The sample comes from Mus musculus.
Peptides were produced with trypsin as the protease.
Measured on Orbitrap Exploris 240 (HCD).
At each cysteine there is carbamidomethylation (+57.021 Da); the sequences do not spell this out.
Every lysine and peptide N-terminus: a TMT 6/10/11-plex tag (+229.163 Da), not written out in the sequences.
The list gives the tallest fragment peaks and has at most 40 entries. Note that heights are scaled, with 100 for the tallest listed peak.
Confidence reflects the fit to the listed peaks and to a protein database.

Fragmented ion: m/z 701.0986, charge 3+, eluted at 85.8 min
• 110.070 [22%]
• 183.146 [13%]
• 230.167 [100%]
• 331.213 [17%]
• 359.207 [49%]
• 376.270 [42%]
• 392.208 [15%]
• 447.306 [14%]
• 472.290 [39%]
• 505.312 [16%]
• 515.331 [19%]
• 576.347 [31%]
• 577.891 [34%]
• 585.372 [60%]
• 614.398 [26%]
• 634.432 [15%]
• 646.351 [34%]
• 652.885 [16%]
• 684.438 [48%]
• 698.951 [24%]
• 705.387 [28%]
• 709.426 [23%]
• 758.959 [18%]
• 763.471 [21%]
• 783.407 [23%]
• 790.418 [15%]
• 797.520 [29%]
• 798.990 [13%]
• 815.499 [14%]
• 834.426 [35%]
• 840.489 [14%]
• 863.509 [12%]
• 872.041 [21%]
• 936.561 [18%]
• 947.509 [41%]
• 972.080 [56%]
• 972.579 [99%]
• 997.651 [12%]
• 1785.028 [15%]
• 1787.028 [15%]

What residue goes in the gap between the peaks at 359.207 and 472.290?
For a gap of 113.083, the match is leucine or isoleucine (L/I), with residue mass 113.084.

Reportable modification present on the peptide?
Modifications to report: none.

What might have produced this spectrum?
ELLVLKLEEAEK
Confidence in the match: 0.99
Lower-ranked matches: none found

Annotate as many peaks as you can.
230.167 = intact tag | 585.372 = b3 | 359.207 = b1 | 684.438 = b4 | 376.270 = y1 | 947.509 = y6 | 472.290 = b2 | 834.426 = y5 | 577.891 = b6++ | 576.347 = y3 | 797.520 = b5 | 705.387 = y4 | 698.951 = b8++ | 709.426 = y8++ | 763.471 = b9++ | 872.041 = y11++ | 758.959 = y9++ | 331.213 = a1 | 505.312 = y2 | 652.885 = y7++ | 634.432 = b7++ | 815.499 = y10++ | 798.990 = b10++ | 863.509 = b11++

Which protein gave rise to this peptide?
RING finger protein 214 (Rnf214, Q8BFU3), residues 361 to 372.